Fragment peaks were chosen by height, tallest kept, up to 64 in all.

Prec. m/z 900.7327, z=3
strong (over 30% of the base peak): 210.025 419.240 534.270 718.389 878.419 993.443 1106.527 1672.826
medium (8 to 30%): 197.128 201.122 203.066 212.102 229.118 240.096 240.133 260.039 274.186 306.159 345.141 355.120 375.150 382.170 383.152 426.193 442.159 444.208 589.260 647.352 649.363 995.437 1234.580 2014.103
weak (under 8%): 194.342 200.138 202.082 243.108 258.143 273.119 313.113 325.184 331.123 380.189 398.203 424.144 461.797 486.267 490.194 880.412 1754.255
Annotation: 306.159 [y2], 419.240 [y3], 534.270 [y4], 647.352 [y5], 718.389 [y6], 878.419 [y7], 993.443 [y8], 1106.527 [y9], 1234.580 [y10], 258.143 [b3], 444.208 [b5], 240.133 [b3-H2O], 426.193 [b5-H2O], 589.260 [b6-H2O], 201.122 [int LD-CO], 203.066 [int SD], 229.118 [int LD], 273.119 [int GGAS], 313.113 [int QSD-H2O], 331.123 [int QSD], 345.141 [int SEQ]
Peptide call: VGTADYGGASEQSDQQLDC(cam)ALDLMR [very likely]
Mass error: -1.5 ppm
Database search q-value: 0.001
Measured neutral mass: 2699.176 Da

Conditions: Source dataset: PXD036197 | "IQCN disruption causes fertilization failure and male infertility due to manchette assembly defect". Species of origin: Mus musculus. The study examines how loss of the IQ-motif protein IQCN causes sperm head defects and fertilization failure. Calmodulin was immunoprecipitated from testes of wild-type and Iqcn knockout mice (two per group) and co-precipitated proteins were quantified label-free by LC-MS to find calmodulin-binding proteins altered by IQCN loss. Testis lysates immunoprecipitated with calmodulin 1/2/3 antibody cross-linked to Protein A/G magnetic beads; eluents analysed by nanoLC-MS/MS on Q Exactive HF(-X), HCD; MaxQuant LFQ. The proteins were cleaved with trypsin. Run on Q Exactive HF. These are deconvoluted peaks, so an ion of higher charge, the precursor included, can appear at its 1+ m/z.